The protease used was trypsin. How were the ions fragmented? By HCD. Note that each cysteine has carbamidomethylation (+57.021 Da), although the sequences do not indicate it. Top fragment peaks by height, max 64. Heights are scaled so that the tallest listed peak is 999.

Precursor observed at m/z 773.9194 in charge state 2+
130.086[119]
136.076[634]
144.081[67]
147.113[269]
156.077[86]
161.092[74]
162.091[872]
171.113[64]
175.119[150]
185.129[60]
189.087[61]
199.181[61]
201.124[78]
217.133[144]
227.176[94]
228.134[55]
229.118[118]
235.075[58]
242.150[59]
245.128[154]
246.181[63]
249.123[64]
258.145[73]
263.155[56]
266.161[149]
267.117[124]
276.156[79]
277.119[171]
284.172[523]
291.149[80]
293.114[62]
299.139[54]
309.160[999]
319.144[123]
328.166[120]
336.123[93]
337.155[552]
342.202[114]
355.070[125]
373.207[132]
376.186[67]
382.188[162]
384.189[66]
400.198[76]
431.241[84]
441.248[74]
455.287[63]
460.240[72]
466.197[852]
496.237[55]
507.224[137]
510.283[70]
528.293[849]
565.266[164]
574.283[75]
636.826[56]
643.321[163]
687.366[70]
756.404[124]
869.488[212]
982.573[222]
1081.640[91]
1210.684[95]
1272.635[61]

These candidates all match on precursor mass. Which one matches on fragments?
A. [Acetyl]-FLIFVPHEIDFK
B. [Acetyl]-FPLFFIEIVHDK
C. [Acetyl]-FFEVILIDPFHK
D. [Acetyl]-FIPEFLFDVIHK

C, which is [Acetyl]-FFEVILIDPFHK.

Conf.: 99%
Ions assigned: 130.09 = y1-NH3+ | 147.11 = y1+ | 162.09 = a1+ | 199.18 = IL-CO internal | 201.12 = EV-CO internal | 217.13 = PF-CO internal | 227.18 = IL internal | 229.12 = EV internal | 245.13 = PF internal | 249.12 = FE-CO internal | 266.16 = y2-H2O+ | 277.12 = FE internal | 284.17 = y2+ | 309.16 = a2+ | 319.14 = b2-H2O+ | 337.16 = b2+ | 342.20 = EVI internal | 376.19 = FEV internal | 382.19 = PFH internal | 431.24 = y3+ | 455.29 = EVIL internal | 466.20 = b3+ | 510.28 = y4-H2O+ | 528.29 = y4+ | 565.27 = b4+ | 643.32 = y5+ | 756.40 = y6+ | 869.49 = y7+ | 982.57 = y8+ | 1081.64 = y9+ | 1210.68 = y10+